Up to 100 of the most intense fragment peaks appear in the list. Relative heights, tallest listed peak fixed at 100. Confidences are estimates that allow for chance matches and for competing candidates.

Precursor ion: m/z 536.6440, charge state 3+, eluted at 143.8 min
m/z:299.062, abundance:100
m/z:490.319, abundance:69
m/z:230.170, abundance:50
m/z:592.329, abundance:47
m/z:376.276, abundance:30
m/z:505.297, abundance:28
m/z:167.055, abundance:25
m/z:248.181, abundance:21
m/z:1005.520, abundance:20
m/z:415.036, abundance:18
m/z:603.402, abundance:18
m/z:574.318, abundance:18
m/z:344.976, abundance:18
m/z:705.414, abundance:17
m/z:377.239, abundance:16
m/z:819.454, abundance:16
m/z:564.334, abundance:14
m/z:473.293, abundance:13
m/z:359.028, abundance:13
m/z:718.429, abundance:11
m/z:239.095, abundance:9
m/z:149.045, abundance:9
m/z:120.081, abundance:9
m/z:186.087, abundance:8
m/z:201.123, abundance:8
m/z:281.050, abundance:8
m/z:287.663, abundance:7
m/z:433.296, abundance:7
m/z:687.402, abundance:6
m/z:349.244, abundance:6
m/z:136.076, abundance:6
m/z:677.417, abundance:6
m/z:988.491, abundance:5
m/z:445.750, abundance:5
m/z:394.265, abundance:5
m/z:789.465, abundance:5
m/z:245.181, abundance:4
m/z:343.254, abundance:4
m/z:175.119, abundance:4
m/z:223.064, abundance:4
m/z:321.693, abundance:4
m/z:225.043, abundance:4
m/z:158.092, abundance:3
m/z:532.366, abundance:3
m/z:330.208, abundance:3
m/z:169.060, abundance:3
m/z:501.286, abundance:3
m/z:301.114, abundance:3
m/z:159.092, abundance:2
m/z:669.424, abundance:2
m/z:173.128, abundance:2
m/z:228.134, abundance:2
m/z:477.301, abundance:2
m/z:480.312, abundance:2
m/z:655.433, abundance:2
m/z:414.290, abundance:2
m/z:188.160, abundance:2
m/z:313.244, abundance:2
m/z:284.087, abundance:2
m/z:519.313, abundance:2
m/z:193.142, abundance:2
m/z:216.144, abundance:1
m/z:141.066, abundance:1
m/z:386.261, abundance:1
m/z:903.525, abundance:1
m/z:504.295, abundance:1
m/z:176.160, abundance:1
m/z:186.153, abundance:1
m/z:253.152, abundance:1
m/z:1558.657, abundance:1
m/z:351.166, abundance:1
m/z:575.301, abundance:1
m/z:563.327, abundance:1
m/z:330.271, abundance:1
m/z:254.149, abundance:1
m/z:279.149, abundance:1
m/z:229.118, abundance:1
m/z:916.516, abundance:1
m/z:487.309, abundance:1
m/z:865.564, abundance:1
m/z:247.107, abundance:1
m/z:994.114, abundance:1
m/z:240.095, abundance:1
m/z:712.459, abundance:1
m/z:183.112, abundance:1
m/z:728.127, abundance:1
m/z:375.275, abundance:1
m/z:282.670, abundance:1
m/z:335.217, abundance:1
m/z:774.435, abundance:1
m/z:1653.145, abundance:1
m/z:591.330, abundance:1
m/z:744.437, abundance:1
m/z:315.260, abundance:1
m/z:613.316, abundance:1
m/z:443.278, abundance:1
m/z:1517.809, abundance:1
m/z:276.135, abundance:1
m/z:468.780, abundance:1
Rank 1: (tmt)-FQSLNADINK(tmt)
Confidence: 0.99
PTMs: a TMT 6/10/11-plex tag on the N-terminus and a TMT 6/10/11-plex tag on K10
Chemical formula: C66[13C]8H120N16[15N]2O21
Error: +1.1 ppm
Matched intensity: 56%
Protein: Leukocyte elastase inhibitor (SERPINB1, P30740)
Neutral mass: 1606.910 Da
Order not fixed by the main ion series: none
Peak assignments:
ion	m/z
F immonium	120.081
int(NA-CO)	158.092
int(SL-CO)	173.128
int(SL-H2O)	183.112
int(NA)	186.087
int(SL)	201.123
int(LN)	228.134
int(DI)	229.118
whole tag	230.170
int(NAD)	301.114
a1	349.244
y1	376.276
b1	377.239
y2-NH3	473.293
a2	477.301
y2	490.319
b2	505.297
a3	564.334
b3-H2O	574.318
b3-NH3	575.301
b3	592.329
y3	603.402
a4	677.417
b4-H2O	687.402
b4	705.414
y4	718.429
y5	789.465
b5	819.454
b7-NH3	988.491
b7	1005.520

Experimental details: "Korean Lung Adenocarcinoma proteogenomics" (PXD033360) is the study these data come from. The sample was taken from Homo sapiens. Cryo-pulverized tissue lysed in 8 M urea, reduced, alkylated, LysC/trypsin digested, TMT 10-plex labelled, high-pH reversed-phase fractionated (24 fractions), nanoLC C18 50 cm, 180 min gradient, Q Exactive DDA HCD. Sample conditions: material: lung tissue; clinical group: never-smoker lung adenocarcinoma without EGFR or ALK alteration; extract: tryptic peptides, high-pH reversed-phase fraction, global proteome; fraction: 11. Digestion enzyme: trypsin. Spectra were acquired by HCD fragmentation; the instrument was Q Exactive.